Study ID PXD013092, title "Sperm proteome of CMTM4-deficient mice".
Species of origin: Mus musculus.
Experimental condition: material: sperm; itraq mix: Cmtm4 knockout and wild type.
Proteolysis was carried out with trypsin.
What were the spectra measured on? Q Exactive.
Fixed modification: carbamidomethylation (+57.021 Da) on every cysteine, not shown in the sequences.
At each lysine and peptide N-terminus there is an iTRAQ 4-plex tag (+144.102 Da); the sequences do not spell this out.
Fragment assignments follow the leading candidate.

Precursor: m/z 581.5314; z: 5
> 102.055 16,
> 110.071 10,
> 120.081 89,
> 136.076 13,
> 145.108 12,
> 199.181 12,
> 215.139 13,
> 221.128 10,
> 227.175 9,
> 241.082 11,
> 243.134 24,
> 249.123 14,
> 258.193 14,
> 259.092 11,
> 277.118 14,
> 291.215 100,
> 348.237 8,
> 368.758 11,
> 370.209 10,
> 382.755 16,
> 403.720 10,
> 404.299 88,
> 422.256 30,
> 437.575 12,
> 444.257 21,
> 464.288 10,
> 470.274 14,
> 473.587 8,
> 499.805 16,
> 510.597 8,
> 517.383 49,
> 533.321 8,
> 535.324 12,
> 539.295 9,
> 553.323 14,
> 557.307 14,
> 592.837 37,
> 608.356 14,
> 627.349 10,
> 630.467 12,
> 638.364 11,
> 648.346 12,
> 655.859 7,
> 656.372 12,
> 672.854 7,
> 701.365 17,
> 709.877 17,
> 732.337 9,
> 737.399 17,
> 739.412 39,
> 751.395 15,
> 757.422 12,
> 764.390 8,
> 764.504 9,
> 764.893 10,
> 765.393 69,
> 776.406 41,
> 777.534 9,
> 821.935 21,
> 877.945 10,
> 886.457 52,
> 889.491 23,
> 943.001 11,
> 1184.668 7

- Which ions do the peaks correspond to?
  y1 +K	291.215
y2 +L	404.299
y3 +L	517.383
y4 +L	630.467
y5 +F	777.534
b4	764.504
b4²⁺	382.755
b5²⁺ +Y	464.288
b6²⁺ +A	499.805
b7²⁺ +A	535.324
b8 +D	1184.668
b8²⁺	592.837
b9²⁺ +C	672.854
b10²⁺ +G	701.365
b11²⁺ +Q	765.393
b11³⁺	510.597
b12²⁺ +L	821.935
b13²⁺ +E	886.457
b14²⁺ +I	943.001
b13-NH3²⁺	877.945
IL-CO internal	199.181
LE-CO internal	215.139
IL internal	227.175
LE internal	243.134
EF-CO internal	249.123
EF internal	277.118
imm(E)	102.055
imm(H)	110.071
imm(F)	120.081
imm(Y)	136.076
tag ion	145.108

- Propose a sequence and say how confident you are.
  * KPLHYAADCGQLEILEFLLLK - 99%

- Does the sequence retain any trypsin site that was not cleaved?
  None were missed.

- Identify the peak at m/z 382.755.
  m/z 382.755 is due to b4²⁺, that is, the first 4 residues (KPLH), charge 2+.

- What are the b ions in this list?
  b4, b5, b6, b7, b8, b9, b10, b11, b12, b13 and b14.

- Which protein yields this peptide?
  Myotrophin (Mtpn, P62774), residues 37 to 57.